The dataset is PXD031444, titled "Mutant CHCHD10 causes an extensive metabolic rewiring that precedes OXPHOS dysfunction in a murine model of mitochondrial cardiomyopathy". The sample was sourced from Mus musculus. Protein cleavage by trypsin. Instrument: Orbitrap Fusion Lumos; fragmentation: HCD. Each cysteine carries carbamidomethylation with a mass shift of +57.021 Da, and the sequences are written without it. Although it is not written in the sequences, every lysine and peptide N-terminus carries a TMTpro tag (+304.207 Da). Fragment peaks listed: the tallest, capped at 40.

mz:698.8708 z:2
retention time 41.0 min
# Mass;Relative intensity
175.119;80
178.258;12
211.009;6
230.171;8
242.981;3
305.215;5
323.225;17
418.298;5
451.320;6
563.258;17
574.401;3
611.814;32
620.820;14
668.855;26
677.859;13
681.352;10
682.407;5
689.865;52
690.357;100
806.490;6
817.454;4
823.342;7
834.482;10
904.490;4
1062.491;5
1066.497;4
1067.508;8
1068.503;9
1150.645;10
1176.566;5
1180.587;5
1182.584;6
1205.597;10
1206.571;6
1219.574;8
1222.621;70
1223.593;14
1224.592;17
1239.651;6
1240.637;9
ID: LRMESWDR
Conf.: confident, 98%
Modifications: only the fixed ones | Calculated mass: 1395.7254 Da | Share of listed intensity explained: 64% | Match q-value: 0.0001 | Protein: NADH dehydrogenase [ubiquinone] 1 beta subcomplex subunit 9 (Ndufb9, Q9CQJ8) | Neutral mass: 1395.727 Da | Order taken from the database: M3-E4, S5-D7
Peak labels:
m/z 175.119: y1
m/z 305.215: cleaved tag
m/z 418.298: b1
m/z 563.258: y4
m/z 574.401: b2
m/z 611.814: b7 2+
m/z 689.865: precursor-H2O 2+
m/z 690.357: precursor-NH3 2+
m/z 806.490: a4
m/z 817.454: b4-NH3
m/z 823.342: y6
m/z 834.482: b4
m/z 904.490: b5-NH3
m/z 1205.597: b7-NH3
m/z 1222.621: b7